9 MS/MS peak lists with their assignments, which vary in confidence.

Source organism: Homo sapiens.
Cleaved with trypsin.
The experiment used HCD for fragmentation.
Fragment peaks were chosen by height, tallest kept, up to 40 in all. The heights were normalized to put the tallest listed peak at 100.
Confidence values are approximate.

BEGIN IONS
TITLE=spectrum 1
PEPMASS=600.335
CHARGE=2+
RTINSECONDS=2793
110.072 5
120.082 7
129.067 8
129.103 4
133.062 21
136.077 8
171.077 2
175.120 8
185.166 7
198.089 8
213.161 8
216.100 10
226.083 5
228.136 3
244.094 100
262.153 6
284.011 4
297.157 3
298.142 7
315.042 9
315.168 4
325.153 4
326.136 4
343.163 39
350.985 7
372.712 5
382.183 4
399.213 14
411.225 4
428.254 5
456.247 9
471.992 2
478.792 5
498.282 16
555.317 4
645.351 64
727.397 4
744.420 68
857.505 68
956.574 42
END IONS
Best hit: N[Deamidated]QVLVFVHSR
ID confidence: fair, 65%
Lower-ranked matches: NQ[Deamidated]VLVFVHSR [speculative, 35%]
The peaks do not settle the modification site.
Source protein: U5 small nuclear ribonucleoprotein 200 kDa helicase (SNRNP200, O75643)
Species: Homo sapiens
Peak assignments (top candidate):
110.07  imm(H)
120.08  imm(F)
175.12  y1
185.17  int VL-CO
213.16  int VL
216.10  a2
226.08  b2-H2O
228.14  int QV
244.09  b2
262.15  y2
315.17  a3
325.15  b3-H2O
326.14  b3-NH3
343.16  b3
372.71  y6^2+
382.18  y3-NH3
399.21  y3
428.25  a4
456.25  b4
478.79  y8^2+
498.28  y4
555.32  b5
645.35  y5
727.40  y6-NH3
744.42  y6
857.51  y7
956.57  y8

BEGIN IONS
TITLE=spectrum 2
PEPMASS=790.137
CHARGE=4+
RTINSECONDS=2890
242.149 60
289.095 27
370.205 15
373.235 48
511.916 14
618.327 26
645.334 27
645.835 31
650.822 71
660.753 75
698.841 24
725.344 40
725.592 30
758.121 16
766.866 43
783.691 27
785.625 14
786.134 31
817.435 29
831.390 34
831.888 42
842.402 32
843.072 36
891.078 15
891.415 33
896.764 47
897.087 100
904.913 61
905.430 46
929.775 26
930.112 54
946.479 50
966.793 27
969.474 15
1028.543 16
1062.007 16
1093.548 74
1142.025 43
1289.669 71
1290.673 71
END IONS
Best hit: AGLQVYNKC[Carbamidomethyl]WKFEHC[Carbamidomethyl]NFNDVTTRLR picked at isotope +1
ID confidence: good, 90%
Chemical formula: C139H210N42O39S2
Bonds covered: 11 of 24
Source protein: CD59 glycoprotein (CD59, P13987)
Species: Homo sapiens
Order not shown by the fragments: A1-L3, N7-K8, W10-K11, H14-C15, N16-D19, V20-R25
Peak assignments:
242.15  b3
370.21  b4
373.24  y6^2+
618.33  y10^2+
766.87  y12^2+
785.63  prec-NH3^4+
831.39  y13^2+
831.89  y13^2+ M+1
842.40  y19^3+
896.76  y20^3+
904.91  y14^2+
929.78  y21^3+
930.11  y21^3+ M+1
1062.01  y16^2+
1142.03  y17^2+

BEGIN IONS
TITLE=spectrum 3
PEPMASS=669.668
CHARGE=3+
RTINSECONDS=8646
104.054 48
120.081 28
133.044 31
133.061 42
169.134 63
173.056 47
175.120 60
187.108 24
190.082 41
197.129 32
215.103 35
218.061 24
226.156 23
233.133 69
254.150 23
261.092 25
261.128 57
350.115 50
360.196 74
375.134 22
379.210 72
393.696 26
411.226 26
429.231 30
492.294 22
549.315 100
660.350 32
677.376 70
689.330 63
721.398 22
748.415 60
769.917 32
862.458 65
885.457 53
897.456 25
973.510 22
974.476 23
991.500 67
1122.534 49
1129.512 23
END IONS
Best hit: M[Oxidation]LVSGQGPVMENAQGLGFR
ID confidence: firm, 99%
Chemical formula: C85H139N25O27S2
Bonds covered: 12 of 18
Source protein: Haloacid dehalogenase-like hydrolase domain-containing 5 (HDHD5, Q9BXW7)
Species: Homo sapiens
Order not shown by the fragments: M1-L2, S4-G7, P8-V9, G17-F18
Peak assignments:
104.05  imm(M)
120.08  imm(F)
175.12  y1
187.11  int VS
197.13  b2-CH4SO
233.13  a2
254.15  int GPV
261.09  int ME
261.13  b2
360.20  b3
375.13  int MEN
379.21  y3
492.29  y4
549.32  y5
660.35  y6-NH3
677.38  y6
689.33  b7
748.42  y7
862.46  y8
885.46  b9
974.48  y9-NH3
991.50  y9
1122.53  y10

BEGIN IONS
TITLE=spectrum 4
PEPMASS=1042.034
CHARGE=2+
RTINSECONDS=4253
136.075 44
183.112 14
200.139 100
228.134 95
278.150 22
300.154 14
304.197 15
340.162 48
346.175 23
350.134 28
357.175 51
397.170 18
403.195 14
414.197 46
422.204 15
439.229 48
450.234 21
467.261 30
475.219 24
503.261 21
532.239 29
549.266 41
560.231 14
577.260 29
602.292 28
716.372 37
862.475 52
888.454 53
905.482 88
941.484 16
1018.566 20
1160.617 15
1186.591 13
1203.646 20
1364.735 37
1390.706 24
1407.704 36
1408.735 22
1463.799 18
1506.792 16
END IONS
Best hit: NLEGYVGFANLPNQVYR[Deamidated]K
ID confidence: tentative, 55%
Lower-ranked matches: NLEGYVGFANLPNQ[Deamidated]VYRK [speculative, 30%]; NLEGYVGFANLPN[Deamidated]QVYRK [speculative, 10%]
The peaks do not settle the modification site.
Source protein: Septin-7 (SEPTIN7, Q16181)
Species: Homo sapiens
Peak assignments (top candidate):
136.08  imm(Y)
200.14  a2
228.13  b2
300.15  int LEG
304.20  y2
340.16  int PNQ
350.13  int EGY
357.18  b3
397.17  b4-NH3
414.20  b4
439.23  int NLPN
450.23  y3-NH3
467.26  y3
549.27  a5
560.23  b5-NH3
577.26  b5
602.29  int PNQVY
888.45  y7-NH3
905.48  y7
1018.57  y8
1203.65  y10
1390.71  y12-NH3
1506.79  y13

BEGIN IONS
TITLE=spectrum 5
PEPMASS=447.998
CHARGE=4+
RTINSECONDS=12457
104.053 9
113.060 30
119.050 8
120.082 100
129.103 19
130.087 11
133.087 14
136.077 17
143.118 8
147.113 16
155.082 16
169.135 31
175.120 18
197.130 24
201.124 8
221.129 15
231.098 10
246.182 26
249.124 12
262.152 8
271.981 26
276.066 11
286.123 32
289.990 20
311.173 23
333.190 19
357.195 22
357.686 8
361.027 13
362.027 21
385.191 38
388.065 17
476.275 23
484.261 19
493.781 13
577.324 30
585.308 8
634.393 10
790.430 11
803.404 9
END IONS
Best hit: PGMVVTFAPVNVTTEVK
ID confidence: firm, 99%
Chemical formula: C81H133N19O24S
Bonds covered: 11 of 16
Order not shown by the fragments: P1-G2, F7-A8, P9-V10, N11-V12, T14-E15
Peak assignments:
104.05  imm(M)
120.08  imm(F)
129.10  y1-H2O
130.09  y1-NH3
147.11  y1
155.08  b2
169.14  int PV-CO
197.13  int PV
201.12  int VT
221.13  int TF-CO
231.10  int TE
246.18  y2
249.12  int TF
286.12  b3
311.17  int PVN
357.20  a4
385.19  b4
476.28  y4
484.26  b5
493.78  y9^2+
577.32  y5
585.31  b6
790.43  y7
803.40  b8

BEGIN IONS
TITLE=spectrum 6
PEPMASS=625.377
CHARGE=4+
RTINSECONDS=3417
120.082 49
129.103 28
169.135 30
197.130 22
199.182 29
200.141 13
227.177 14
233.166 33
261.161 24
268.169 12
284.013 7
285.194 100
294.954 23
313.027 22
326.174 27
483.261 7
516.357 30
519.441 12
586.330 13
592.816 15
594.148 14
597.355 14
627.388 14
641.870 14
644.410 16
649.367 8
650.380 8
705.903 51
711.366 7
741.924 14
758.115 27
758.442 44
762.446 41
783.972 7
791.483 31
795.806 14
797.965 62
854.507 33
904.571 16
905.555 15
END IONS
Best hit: ILGKQENIRVMQLALFQGIAKK
ID confidence: good, 90%
Chemical formula: C113H196N32O29S
Bonds covered: 9 of 21
Source protein: Peptidylprolyl isomerase domain and WD repeat-containing protein 1 (PPWD1, Q96BP3)
Species: Homo sapiens
Order not shown by the fragments: G3-M11, G18-K22
Peak assignments:
120.08  imm(F)
129.10  y1-H2O
199.18  a2
200.14  int AK
227.18  b2
233.17  int LF-CO
261.16  int LF
516.36  y5
627.39  y6-NH3
641.87  b11^2+
644.41  y6
705.90  b12^2+
758.12  y20^3+
758.44  y20^3+ M+1
762.45  b13^2+
791.48  y7
795.81  y21^3+
797.97  b14^2+
854.51  b15^2+
904.57  y8

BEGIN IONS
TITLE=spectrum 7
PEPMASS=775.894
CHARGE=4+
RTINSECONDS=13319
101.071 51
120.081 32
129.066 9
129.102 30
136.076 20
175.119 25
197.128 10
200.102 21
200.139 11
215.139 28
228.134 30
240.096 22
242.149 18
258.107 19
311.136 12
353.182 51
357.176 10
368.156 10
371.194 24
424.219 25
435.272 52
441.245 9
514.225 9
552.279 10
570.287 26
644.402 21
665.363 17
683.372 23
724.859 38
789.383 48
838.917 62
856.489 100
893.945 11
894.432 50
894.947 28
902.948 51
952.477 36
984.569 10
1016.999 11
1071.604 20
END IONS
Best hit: ELQAQLQEQQVQVEMDMSKPDLTAALR picked at isotope +1
ID confidence: good, 90%
Chemical formula: C130H219N37O46S2
Bonds covered: 13 of 26
Source protein: Desmin (DES, P17661)
Species: Homo sapiens
Order not shown by the fragments: E1-Q3, A4-Q5, Q7-Q10, M15-M17, P20-D21, L22-L26
Peak assignments:
101.07  imm(Q)
175.12  y1
200.10  int QA
200.14  int QV-CO
215.14  a2
228.13  int QV
240.10  int QE-H2O
242.15  int LQ
258.11  int QE
353.18  b3-H2O
357.18  int QVE
371.19  b3
424.22  b4-H2O
441.25  int LQAQ
514.23  int QEQQ
552.28  b5-H2O
570.29  b5
644.40  y6
665.36  b6-H2O
683.37  b6
724.86  y13^2+
789.38  y14^2+
838.92  y15^2+
856.49  y8
893.95  y16-H2O^2+
894.43  y16-NH3^2+
902.95  y16^2+
952.48  y17^2+
984.57  y9
1071.60  y10

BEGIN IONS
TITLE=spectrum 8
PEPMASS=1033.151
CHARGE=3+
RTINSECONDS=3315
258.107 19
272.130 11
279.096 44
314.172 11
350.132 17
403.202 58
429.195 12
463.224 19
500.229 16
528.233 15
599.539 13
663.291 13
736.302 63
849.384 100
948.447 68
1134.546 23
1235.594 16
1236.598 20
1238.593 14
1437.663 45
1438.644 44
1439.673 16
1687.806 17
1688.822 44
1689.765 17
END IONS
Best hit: [Carbamyl]-TLYDAELSQMQSHISDTSVVLSMDNNR
ID confidence: good, 90%
Chemical formula: C127H205N37O49S2
Bonds covered: 8 of 26
Source protein: Keratin, type II cytoskeletal 3 (KRT3, P12035)
Species: Homo sapiens
Order not shown by the fragments: T1-E6, S8-S12, H13-I14, S15-D16, S18-V19, V20-D24, N25-R27
Peak assignments:
272.13  y2-NH3
279.10  int YD
350.13  int YDA
403.20  y3
429.20  int DAEL
500.23  y4-H2O
736.30  b6
849.38  b7
948.45  y8
1134.55  y10
1235.59  y11
1236.60  y11 M+1
1437.66  y13
1687.81  y15

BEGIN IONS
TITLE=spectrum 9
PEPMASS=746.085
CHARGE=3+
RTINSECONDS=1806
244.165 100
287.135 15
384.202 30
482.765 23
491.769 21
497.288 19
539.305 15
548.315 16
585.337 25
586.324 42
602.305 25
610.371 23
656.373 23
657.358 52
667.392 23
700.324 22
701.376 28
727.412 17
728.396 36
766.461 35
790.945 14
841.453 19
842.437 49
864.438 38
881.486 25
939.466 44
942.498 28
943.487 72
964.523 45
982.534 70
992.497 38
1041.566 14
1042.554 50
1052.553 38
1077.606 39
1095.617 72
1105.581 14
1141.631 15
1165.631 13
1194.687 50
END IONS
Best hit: VFHLLGVDTLVVTNAAGGLN[Deamidated]PK
ID confidence: fair, 75%
Lower-ranked matches: VFHLLGVDTLVVTN[Deamidated]AAGGLNPK [speculative, 20%]
The peaks do not settle the modification site.
Source protein: Purine nucleoside phosphorylase (PNP, P00491)
Species: Homo sapiens
Peak assignments (top candidate):
244.17  y2
287.14  int TNA
384.20  b3
482.77  b9-H2O^2+
491.77  b9^2+
497.29  b4
539.31  b10-H2O^2+
548.32  b10^2+
586.32  y6
610.37  b5
657.36  y7
667.39  b6
728.40  y8
766.46  b7
842.44  y9
881.49  b8
943.49  y10
964.52  b9-H2O
982.53  b9
1042.55  y11
1077.61  b10-H2O
1095.62  b10
1141.63  y12
1194.69  b11